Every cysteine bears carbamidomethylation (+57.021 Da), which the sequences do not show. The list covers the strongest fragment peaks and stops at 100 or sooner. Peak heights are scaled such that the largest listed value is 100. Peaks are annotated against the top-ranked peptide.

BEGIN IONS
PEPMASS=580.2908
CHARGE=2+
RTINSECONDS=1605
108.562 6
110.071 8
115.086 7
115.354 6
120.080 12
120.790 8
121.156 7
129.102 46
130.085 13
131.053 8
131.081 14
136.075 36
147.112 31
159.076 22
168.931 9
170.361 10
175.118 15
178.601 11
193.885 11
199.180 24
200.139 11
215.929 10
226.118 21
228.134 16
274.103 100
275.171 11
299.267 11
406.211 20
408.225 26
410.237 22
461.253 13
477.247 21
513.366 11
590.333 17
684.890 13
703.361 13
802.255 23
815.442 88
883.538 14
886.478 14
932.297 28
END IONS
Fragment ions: y1+ +K = 147.112, y2+ +Q = 275.171, y3+ +M = 406.211, y4+ +A = 477.247, y5+ +I = 590.333, y7+ +PQ = 815.442, y7++ = 408.225, y8+ +A = 886.478, b2+ +TG = 159.076, b3+ +D = 274.103, y1-H2O+ = 129.102, y1-NH3+ = 130.085, a2+ = 131.081, internal PQ = 226.118, internal APQI = 410.237
Match: TGDAPQIAMQK, confident
Calculated monoisotopic mass: 1158.5703 Da
Error: -2.8 ppm
Intensity explained: 58%
Cleavages seen: 8 of 10
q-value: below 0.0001
Source protein: Anion transporter (Fjoh_0104, A5FNS5)
Location: 253-263
Protein's organism: Flavobacterium johnsoniae
Order not shown by the fragments: T1-G2, P5-Q6

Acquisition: Organism: Flavobacterium johnsoniae UW101. Sample conditions: strain: UW101; extract: SDS-PAGE gel bands, trypsin digest. Protease used: trypsin. Measured on Orbitrap Fusion Lumos.